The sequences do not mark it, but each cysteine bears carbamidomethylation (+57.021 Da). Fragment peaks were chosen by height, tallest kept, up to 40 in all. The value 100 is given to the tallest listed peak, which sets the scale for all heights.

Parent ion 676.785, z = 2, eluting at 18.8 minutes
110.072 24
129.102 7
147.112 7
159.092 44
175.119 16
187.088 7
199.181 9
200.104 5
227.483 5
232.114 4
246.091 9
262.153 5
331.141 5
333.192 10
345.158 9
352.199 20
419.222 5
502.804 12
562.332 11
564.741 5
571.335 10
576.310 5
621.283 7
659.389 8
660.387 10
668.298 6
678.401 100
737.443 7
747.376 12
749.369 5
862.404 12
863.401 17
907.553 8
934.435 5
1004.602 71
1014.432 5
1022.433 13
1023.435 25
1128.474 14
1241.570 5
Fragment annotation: y1 = 175.119; y2 = 262.153; y5 = 576.310; y7 = 747.376; y8 = 862.404; y9 = 1022.433; b3 = 331.141; Imm-W = 159.092
Proposed sequence: SGWCDGNSNLSR
Posterior probability: 0.99
Modified residues: only the fixed ones | Elemental formula: C53H81N19O21S | Cleavages seen: 6 of 11 | Protein's organism: Bos taurus | Measured neutral mass: 1351.555 Da | Cleavage: one end was not made by the enzyme | Residues the ladder does not order: S1-W3, G6-N7, S8-L10

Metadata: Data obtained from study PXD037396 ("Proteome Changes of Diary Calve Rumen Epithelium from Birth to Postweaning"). Species: Bos taurus. Sample conditions: strain: Holstein; material: rumen epithelium. Cleavage enzyme: trypsin. Spectra were recorded on Q Exactive HF using HCD fragmentation.